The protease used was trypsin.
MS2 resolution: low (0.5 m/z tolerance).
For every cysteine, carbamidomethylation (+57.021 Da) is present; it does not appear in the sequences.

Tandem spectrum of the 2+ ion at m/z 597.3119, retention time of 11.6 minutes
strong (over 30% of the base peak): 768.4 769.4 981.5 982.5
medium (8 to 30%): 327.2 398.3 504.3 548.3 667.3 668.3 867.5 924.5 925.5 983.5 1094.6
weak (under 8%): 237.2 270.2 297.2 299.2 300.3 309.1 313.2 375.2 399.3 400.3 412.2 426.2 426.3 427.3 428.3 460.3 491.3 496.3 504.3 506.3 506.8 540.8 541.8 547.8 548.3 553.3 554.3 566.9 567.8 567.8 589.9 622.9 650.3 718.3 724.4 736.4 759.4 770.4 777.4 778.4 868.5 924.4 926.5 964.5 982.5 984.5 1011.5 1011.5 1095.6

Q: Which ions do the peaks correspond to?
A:
- 375.2: y3
- 504.3: y4
- 667.3: y5
- 768.4: y6
- 867.5: y7
- 924.5: y8
- 981.5: y9
- 1094.6: y10
- 547.8: y10^2
- 270.2: b3
- 327.2: b4
- 426.3: b5
- 650.3: y5-NH3
- 964.5: y9-NH3
- 309.1: b4-H2O
- 299.2: a4
- 398.3: a5
- 668.3: y5+i
- 769.4: y6+i
- 868.5: y7+i
- 925.5: y8+i
- 982.5: y9+i
- 1095.6: y10+i

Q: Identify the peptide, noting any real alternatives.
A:
1. VIGGVTYEEAR (prob. 99%)

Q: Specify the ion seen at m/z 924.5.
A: m/z 924.5: y8, the last 8 residues (GVTYEEAR), charge 1+.

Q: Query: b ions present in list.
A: b3, b4 and b5.